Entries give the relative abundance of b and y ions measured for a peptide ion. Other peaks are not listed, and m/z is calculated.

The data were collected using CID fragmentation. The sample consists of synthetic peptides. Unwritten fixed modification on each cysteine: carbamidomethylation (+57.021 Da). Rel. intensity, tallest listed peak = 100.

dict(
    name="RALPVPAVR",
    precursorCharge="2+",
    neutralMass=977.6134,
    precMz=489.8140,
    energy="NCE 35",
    peak_list=[(537.351, 100, "b_5"), (804.509, 79, "b_8"), (638.398, 79, "y_6"), (822.520, 65, "y_8"), (175.119, 58, "y_1"), (705.441, 55, "b_7"), (751.482, 39, "y_7"), (442.277, 27, "y_4"), (341.230, 13, "b_3"), (317.705, 11, "b_6++"), (228.146, 6, "b_2"), (438.282, 5, "b_4"), (353.224, 5, "b_7++"), (274.187, 4, "y_2"), (376.245, 4, "y_7++"), (541.346, 4, "y_5"), (319.703, 3, "y_6++"), (345.224, 2, "y_3"), (269.179, 2, "b_5++"), (634.404, 2, "b_6"), (219.645, 1, "b_4++"), (221.642, 1, "y_4++"), (411.763, 1, "y_8++"), (271.176, 1, "y_5++")]
)

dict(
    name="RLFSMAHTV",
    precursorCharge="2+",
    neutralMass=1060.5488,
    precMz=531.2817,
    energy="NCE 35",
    peak_list=[(472.742, 100, "b_8++"), (422.218, 45, "b_7++"), (706.370, 30, "b_6"), (843.429, 13, "b_7"), (635.333, 5, "b_5"), (219.134, 5, "y_2"), (356.193, 5, "y_3"), (417.261, 2, "b_3"), (504.293, 2, "b_4"), (427.230, 2, "y_4"), (645.302, 1, "y_6"), (558.270, 1, "y_5"), (453.231, 1, "y_8++"), (905.455, 1, "y_8"), (944.477, 1, "b_8"), (270.192, 1, "b_2"), (792.371, 1, "y_7"), (318.170, 1, "b_5++"), (353.689, 1, "b_6++"), (214.119, 1, "y_4++")]
)

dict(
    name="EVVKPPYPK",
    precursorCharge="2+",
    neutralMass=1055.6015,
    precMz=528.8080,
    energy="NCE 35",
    peak_list=[(601.334, 100, "y_5"), (828.498, 49, "y_7"), (729.429, 36, "y_6"), (813.451, 26, "b_7"), (244.166, 24, "y_2"), (414.753, 20, "y_7++"), (229.118, 15, "b_2"), (464.287, 7, "y_8++"), (365.218, 7, "y_6++"), (328.187, 6, "b_3"), (456.282, 3, "b_4"), (504.282, 3, "y_4"), (910.503, 2, "b_8"), (407.229, 2, "y_3"), (455.755, 1, "b_8++"), (301.171, 1, "y_5++"), (650.387, 1, "b_6"), (927.566, 1, "y_8"), (553.334, 1, "b_5"), (277.171, 1, "b_5++"), (325.697, 1, "b_6++")]
)

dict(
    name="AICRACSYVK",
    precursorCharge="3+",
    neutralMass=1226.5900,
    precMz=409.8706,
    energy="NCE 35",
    peak_list=[(522.242, 100, "y_8++"), (185.128, 5, "b_2"), (578.784, 3, "y_9++"), (442.226, 2, "y_7++"), (496.277, 1, "y_4"), (366.668, 1, "b_6++"), (345.159, 1, "b_3"), (656.307, 1, "y_5"), (251.134, 1, "b_4++"), (491.715, 1, "b_8++"), (286.652, 1, "b_5++"), (147.113, 1, "y_1"), (541.250, 1, "b_9++"), (727.344, 1, "y_6"), (328.657, 1, "y_5++"), (501.260, 1, "b_4"), (246.181, 1, "y_2"), (364.176, 1, "y_6++"), (572.297, 1, "b_5"), (982.423, 1, "b_8"), (248.642, 1, "y_4++"), (732.328, 1, "b_6"), (819.360, 1, "b_7")]
)

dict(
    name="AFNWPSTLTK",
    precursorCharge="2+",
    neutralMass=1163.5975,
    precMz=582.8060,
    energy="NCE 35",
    peak_list=[(646.377, 100, "y_6"), (519.235, 42, "b_4"), (473.753, 33, "y_8++"), (832.456, 33, "y_7"), (946.499, 32, "y_8"), (333.156, 24, "b_3"), (219.113, 11, "b_2"), (547.287, 8, "y_9++"), (549.324, 6, "y_5"), (616.288, 4, "b_5"), (275.166, 3, "y_5++"), (462.292, 2, "y_4"), (804.367, 2, "b_7"), (1018.499, 2, "b_9"), (703.320, 2, "b_6"), (917.452, 1, "b_8"), (361.245, 1, "y_3"), (248.160, 1, "y_2"), (1093.568, 1, "y_9")]
)

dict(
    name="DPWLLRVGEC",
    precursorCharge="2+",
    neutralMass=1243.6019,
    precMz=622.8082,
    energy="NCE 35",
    peak_list=[(733.366, 100, "y_6"), (781.436, 46, "b_6"), (512.250, 44, "b_4"), (516.768, 39, "y_8++"), (846.450, 37, "y_7"), (399.166, 36, "b_3"), (880.504, 35, "b_7"), (464.181, 34, "y_4"), (1066.568, 30, "b_9"), (937.525, 20, "b_8"), (565.295, 13, "y_9++"), (1032.530, 11, "y_8"), (365.113, 11, "y_3"), (179.048, 7, "y_1"), (533.788, 6, "b_9++"), (308.091, 6, "y_2"), (213.087, 2, "b_2"), (440.756, 1, "b_7++"), (367.187, 1, "y_6++"), (423.729, 1, "y_7++"), (625.334, 1, "b_5"), (620.282, 1, "y_5")]
)

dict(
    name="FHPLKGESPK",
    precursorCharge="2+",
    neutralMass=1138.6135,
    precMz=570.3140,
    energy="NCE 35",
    peak_list=[(855.493, 100, "y_8"), (285.135, 51, "b_2"), (496.780, 5, "y_9++"), (497.261, 5, "b_9++"), (517.262, 4, "y_5"), (993.515, 3, "b_9"), (428.250, 3, "y_8++"), (809.430, 2, "b_7"), (331.198, 2, "y_3"), (645.357, 2, "y_6"), (758.441, 1, "y_7"), (896.462, 1, "b_8"), (495.271, 1, "b_4"), (623.366, 1, "b_5"), (244.166, 1, "y_2"), (382.187, 1, "b_3"), (448.735, 1, "b_8++"), (992.552, 1, "y_9"), (460.240, 1, "y_4"), (680.388, 1, "b_6"), (259.134, 1, "y_5++"), (340.698, 1, "b_6++"), (405.219, 1, "b_7++"), (312.187, 1, "b_5++"), (323.182, 1, "y_6++")]
)